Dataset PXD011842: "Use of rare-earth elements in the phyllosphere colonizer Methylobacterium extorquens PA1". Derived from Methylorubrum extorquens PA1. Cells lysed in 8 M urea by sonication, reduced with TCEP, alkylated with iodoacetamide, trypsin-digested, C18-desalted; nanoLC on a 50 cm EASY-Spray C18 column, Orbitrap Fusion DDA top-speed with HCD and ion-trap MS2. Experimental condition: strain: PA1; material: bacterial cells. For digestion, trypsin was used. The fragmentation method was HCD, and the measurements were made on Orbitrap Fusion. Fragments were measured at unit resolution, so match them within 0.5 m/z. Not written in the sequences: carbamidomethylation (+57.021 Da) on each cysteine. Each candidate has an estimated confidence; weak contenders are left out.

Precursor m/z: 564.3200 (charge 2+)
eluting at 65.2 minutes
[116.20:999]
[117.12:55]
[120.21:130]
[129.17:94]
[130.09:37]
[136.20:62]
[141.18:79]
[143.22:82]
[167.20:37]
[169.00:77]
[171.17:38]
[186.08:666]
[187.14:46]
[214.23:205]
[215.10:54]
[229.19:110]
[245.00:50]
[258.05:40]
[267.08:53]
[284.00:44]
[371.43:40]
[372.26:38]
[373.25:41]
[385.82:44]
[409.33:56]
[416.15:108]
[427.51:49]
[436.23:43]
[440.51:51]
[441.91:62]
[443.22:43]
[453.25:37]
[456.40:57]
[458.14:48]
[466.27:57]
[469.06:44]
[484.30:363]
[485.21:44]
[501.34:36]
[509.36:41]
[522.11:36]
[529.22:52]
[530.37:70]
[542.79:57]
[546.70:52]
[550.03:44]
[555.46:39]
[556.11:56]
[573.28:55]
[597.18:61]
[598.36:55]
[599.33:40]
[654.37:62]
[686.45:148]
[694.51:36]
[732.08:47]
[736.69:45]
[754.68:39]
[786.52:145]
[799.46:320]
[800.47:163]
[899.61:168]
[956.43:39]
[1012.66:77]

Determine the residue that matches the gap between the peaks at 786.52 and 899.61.
Taking the difference yields 113.09, in agreement with leucine or isoleucine (L/I), residue mass 113.08.

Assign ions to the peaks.
y(1) +P = 116.20, y(2) +L = 229.19, b(2) +NV = 214.23, b(4) +SD = 416.15, b(7) +IKE = 786.52, b(8) +I = 899.61, b(9) +L = 1012.66, y(6)-H2O = 694.51, a(2) = 186.08, a(5) = 501.34, precursor-H2O^2 = 555.46

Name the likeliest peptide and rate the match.
NVSDIKEILP (firm)

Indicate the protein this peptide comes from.
Putative fatty acid synthase multidomain protein (RkpA-like wcbR-like) (TK0001_4078, A0A2N9ATX9), residues 2481 to 2490; it is shared, with other genes numbering 1.

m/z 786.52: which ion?
m/z 786.52 is assigned as b(7), that is, the first 7 residues (NVSDIKE), charge 1+.